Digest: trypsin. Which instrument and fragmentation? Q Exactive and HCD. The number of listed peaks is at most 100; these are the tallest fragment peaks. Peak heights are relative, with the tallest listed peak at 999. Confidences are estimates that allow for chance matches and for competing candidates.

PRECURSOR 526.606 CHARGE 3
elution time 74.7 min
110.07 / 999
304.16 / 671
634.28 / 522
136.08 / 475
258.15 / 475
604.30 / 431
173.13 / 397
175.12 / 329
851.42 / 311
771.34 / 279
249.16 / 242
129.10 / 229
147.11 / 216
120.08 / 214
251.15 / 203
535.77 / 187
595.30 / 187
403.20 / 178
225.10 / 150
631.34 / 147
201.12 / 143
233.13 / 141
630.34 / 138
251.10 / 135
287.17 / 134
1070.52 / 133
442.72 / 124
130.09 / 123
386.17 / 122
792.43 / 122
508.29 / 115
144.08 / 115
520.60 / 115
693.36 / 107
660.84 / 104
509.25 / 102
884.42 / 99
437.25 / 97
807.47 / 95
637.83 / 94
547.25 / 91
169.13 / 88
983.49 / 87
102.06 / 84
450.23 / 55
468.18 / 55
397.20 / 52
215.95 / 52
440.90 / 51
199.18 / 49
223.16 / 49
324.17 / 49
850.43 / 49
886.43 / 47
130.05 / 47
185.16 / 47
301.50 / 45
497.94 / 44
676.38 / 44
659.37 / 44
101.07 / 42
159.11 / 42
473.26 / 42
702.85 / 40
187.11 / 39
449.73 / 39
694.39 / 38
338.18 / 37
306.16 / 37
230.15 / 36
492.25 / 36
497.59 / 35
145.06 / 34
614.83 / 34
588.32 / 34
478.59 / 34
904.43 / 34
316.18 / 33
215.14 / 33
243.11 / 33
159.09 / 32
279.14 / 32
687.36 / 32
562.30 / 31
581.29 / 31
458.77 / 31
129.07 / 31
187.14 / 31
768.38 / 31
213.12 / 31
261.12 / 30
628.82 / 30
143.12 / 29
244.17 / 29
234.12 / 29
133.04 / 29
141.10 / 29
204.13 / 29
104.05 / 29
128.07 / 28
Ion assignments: 175.12: y1+ +R; 304.16: y2+ +E; 547.25: y4+ +QD; 634.28: y5+ +S; 771.34: y6+ +H; 386.17: y6++; 884.42: y7+ +L; 442.72: y7++; 983.49: y8+ +V; 492.25: y8++; 1070.52: y9+ +S; 535.77: y9++; 604.30: y10++ +H; 660.84: y11++ +L; 440.90: y11+++; 478.59: y12+++ +L; 497.59: y13+++ +G; 145.06: b2+ +SG; 258.15: b3+ +L; 508.29: b5+ +LH; 694.39: b7+ +SV; 807.47: b8+ +L; 637.83: b12++; 595.30: y10-H2O++; 676.38: b7-H2O+; 628.82: b12-H2O++; 230.15: a3+; 520.60: prec-H2O+++; 159.11: internal-SV-CO; 187.11: internal-SV; 223.16: internal-LH-CO; 225.10: internal-HS; 251.15: internal-LH; 324.17: internal-HSV; 338.18: internal-LHS; 437.25: internal-LHSV; 468.18: internal-HSQD; 101.07: immonium Q; 102.06: immonium E; 110.07: immonium H
Match: SGLLHSVLHSQDER
Confidence in the match: 0.99
PTMs: none; Formula: C66H108N22O23; Monoisotopic mass: 1576.7958 Da; Matched intensity: 55%; Residues whose order the peaks leave open: Q11-D12